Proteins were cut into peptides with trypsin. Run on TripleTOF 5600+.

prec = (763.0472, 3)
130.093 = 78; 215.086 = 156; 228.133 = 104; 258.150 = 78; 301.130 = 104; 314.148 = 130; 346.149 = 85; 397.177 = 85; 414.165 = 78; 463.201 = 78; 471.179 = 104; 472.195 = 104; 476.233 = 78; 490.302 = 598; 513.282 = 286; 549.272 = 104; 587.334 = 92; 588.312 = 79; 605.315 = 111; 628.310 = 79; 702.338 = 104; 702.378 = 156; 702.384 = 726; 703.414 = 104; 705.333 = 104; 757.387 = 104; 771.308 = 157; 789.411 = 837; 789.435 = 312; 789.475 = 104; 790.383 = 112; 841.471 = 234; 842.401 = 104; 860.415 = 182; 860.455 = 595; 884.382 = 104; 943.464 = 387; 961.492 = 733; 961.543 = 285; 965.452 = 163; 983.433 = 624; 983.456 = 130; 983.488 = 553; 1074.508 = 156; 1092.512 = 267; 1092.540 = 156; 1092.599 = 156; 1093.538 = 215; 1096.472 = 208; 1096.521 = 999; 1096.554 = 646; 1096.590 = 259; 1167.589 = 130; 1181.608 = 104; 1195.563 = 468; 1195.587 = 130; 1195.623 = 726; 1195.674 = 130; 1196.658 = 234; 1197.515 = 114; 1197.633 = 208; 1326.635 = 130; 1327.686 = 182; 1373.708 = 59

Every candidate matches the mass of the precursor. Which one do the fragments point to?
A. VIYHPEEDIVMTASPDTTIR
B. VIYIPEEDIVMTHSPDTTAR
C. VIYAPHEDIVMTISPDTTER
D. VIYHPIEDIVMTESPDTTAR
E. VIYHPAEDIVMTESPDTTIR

Answer: A

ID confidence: 99%
Fragment matches:
y4	490.302
y5	605.315
y6	702.378
y7	789.411
y8	860.455
y9	961.492
y10	1092.540
b4	513.282
b8	983.456
b9	1096.521
b10	1195.587
b11	1326.635
y10-H2O	1074.508
b8-H2O	965.452
b12-H2O²⁺	705.333
precursor-NH3³⁺	757.387